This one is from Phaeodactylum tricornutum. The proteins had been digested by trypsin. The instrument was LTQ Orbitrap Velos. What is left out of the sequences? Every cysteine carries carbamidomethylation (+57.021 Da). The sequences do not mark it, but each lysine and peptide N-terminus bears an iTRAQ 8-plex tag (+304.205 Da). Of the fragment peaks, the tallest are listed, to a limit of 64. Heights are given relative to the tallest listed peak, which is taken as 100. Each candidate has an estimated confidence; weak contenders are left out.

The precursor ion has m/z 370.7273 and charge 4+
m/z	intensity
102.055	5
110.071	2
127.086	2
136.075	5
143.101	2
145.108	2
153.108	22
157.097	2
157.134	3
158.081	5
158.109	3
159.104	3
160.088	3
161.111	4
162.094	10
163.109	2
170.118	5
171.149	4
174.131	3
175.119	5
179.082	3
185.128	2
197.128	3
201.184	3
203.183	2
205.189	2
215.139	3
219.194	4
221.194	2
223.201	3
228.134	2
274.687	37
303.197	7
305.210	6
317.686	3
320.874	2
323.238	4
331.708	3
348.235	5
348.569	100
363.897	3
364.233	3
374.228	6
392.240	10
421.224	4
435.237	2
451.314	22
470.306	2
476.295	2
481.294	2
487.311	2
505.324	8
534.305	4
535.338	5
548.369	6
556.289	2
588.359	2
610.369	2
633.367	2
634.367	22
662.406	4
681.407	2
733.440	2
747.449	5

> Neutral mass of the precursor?
1478.880 Da, calculated as (m/z − 1.00728) × 4.

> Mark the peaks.
451.31 -> y1; 548.37 -> y2; 274.69 -> y2^2; 303.20 -> y3^2; 662.41 -> y4; 331.71 -> y4^2; 733.44 -> y5; 392.24 -> b1; 505.32 -> b2; 634.37 -> b3; 747.45 -> b4; 588.36 -> y3-17; 487.31 -> b2-18; 102.06 -> Imm-E; 305.21 -> intact tag

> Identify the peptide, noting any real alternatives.
SIELAGGPK
Probability: 99%

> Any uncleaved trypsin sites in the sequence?
The peptide contains none.